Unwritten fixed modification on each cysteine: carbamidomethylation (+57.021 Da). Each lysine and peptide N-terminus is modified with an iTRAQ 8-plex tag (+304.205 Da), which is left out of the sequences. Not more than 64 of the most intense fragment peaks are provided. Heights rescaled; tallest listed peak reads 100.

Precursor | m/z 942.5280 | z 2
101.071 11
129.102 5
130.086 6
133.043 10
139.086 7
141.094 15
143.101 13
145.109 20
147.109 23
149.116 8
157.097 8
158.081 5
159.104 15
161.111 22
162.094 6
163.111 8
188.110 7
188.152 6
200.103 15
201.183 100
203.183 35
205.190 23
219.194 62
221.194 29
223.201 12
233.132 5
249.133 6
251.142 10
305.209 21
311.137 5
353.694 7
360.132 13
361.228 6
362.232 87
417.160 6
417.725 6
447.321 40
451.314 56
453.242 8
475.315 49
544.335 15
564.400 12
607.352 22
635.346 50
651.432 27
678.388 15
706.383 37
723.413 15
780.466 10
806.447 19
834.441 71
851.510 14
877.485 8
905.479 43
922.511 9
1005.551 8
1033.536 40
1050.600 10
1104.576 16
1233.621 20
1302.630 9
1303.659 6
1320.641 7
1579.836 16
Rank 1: GLCAQAQAESLK
Reliability: 0.99
Error: +1.0 ppm
Share of listed intensity explained: 56%
Cleavages seen: 11 of 11
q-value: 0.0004
Protein's organism: Phaeodactylum tricornutum
Precursor neutral mass: 1883.041 Da
Stretches of unproven order: none
Peak assignments: y1 at 451.314 | y2 at 564.400 | y3 at 651.432 | y4 at 780.466 | y5 at 851.510 | y7 at 1050.600 | b1 at 362.232 | b2 at 475.315 | b3 at 635.346 | b4 at 706.383 | b5 at 834.441 | b6 at 905.479 | b7 at 1033.536 | b8 at 1104.576 | b9 at 1233.621 | b10 at 1320.641 | b10-H2O at 1302.630 | a2 at 447.321 | a3 at 607.352 | a4 at 678.388 | a5 at 806.447 | a6 at 877.485 | int(AQ) at 200.103 | int(CAQ) at 360.132 | immonium Q at 101.071 | immonium C(cam) at 133.043 | cleaved tag at 305.209

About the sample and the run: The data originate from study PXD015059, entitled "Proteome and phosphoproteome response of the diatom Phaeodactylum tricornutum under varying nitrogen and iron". Taxon: Phaeodactylum tricornutum. Recorded for this sample: material: cells. Proteolysis: trypsin. MS/MS acquired on LTQ Orbitrap Velos.